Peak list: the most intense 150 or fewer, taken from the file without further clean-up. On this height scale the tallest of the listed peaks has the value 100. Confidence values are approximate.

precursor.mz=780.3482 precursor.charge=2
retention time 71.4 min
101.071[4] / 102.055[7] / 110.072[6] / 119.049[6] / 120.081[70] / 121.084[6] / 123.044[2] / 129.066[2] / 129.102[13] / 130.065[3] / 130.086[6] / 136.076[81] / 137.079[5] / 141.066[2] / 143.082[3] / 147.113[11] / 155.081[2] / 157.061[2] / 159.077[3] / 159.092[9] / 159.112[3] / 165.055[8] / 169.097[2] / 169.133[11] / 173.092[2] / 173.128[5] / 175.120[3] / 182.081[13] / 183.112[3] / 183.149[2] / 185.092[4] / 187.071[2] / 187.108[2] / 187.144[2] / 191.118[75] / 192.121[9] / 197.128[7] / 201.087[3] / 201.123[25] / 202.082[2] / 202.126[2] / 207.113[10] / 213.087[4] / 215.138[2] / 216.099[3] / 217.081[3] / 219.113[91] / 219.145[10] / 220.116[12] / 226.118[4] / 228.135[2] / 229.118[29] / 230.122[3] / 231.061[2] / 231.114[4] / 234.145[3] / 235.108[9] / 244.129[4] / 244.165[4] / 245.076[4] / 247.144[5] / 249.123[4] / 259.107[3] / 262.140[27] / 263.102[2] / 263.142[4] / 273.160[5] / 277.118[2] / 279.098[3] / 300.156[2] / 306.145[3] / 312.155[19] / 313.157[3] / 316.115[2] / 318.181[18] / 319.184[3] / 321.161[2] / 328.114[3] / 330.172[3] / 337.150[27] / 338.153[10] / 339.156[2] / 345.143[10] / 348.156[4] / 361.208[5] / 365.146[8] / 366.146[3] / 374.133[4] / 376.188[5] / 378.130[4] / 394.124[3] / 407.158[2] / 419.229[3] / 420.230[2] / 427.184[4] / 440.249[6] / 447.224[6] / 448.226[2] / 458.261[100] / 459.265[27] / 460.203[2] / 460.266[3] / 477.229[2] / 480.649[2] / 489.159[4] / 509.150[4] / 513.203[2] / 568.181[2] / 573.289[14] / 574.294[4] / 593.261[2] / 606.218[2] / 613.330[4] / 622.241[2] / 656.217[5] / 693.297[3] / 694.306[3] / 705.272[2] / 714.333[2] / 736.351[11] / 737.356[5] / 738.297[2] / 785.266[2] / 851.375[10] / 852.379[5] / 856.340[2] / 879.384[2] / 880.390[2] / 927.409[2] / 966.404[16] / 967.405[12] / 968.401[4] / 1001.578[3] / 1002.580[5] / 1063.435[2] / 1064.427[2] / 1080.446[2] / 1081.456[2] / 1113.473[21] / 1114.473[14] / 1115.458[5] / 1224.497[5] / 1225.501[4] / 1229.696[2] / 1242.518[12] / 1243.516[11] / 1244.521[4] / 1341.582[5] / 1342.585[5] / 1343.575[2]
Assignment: AFVEFDDYDPVDK, probability 99%
Mods: none; Molecular formula: C72H98N14O25; Mass error: -0.6 ppm; Explained intensity: 75%; Bonds covered: 11 of 12; Neutral mass: 1558.682 Da; Specificity: one end was not made by the enzyme
Assigned peaks: 458.26 (y4), 219.11 (b2), 136.08 (imm Y), 191.12 (a2), 120.08 (imm F), 229.12 (internal VE), 262.14 (y2), 459.27 (y4 13C), 201.12 (internal VE-CO), 1113.47 (y9), 312.16 (internal DPV), 318.18 (b3), 966.40 (y8), 1114.47 (y9 13C), 573.29 (y5), 129.10 (y1-H2O), 967.41 (y8 13C), 1242.52 (y10), 220.12 (b2 13C), 147.11 (y1), 1243.52 (y10 13C), 736.35 (y6), 169.13 (internal PV-CO), 851.38 (y7), 235.11 (internal FD-CO), 192.12 (a2 13C), 197.13 (internal PV), 102.06 (imm E), 440.25 (y4-H2O), 130.09 (y1-NH3), 447.22 (b4), 121.08 (imm F 13C), 376.19 (internal FVE), 737.36 (y6 13C), 852.38 (y7 13C), 1224.50 (y10-H2O), 137.08 (imm Y 13C), 1341.58 (y11), 361.21 (y3), 1342.59 (y11 13C), 247.14 (internal FV), 509.15 (internal DDYD), 185.09 (internal DP-CO), 427.18 (internal DPVD), 249.12 (internal EF-CO), 1225.50 (y10-H2O 13C), 968.40 (y8 13C2), 213.09 (internal DP), 378.13 (internal FDD), 263.14 (y2 13C), 1244.52 (y10 13C2), 244.13 (y2-H2O), 574.29 (y5 13C), 319.18 (b3 13C), 394.12 (internal DDY), 259.11 (internal EF-H2O), 279.10 (internal DY), 313.16 (internal DPV 13C), 419.23 (a4), 460.27 (y4 13C2), 230.12 (internal VE 13C), 231.06 (internal DD), 448.23 (b4 13C), 277.12 (internal EF), 263.10 (internal FD), 202.13 (internal VE-CO 13C), 420.23 (a4 13C)

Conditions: The sample comes from Drosophila melanogaster. Digestion enzyme: trypsin. Instrument: Q Exactive, HCD.